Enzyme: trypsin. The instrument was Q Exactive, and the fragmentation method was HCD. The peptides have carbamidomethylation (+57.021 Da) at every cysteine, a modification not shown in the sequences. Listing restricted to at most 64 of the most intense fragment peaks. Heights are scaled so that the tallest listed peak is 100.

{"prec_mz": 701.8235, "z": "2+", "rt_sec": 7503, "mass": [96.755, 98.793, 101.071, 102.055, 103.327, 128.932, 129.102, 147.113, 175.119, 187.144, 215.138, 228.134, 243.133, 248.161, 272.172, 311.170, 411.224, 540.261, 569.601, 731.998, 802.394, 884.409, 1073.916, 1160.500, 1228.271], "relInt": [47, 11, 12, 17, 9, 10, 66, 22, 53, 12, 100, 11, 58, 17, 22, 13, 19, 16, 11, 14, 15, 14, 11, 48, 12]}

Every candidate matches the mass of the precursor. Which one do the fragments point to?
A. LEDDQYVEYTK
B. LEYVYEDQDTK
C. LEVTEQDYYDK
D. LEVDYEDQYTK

A = LEDDQYVEYTK. Looking at matched b and y ions, we get 7 for A, 4 for B, 3 for C and 5 for D.

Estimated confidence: very strong, 99%
Ions assigned:
147.113,y1 +K
248.161,y2 +T
411.224,y3 +Y
540.261,y4 +E
802.394,y6 +YV
1160.500,y9 +DDQ
243.133,b2 +LE
129.102,y1-18
311.170,y5-18^2
215.138,a2
101.071,immonium Q
102.055,immonium E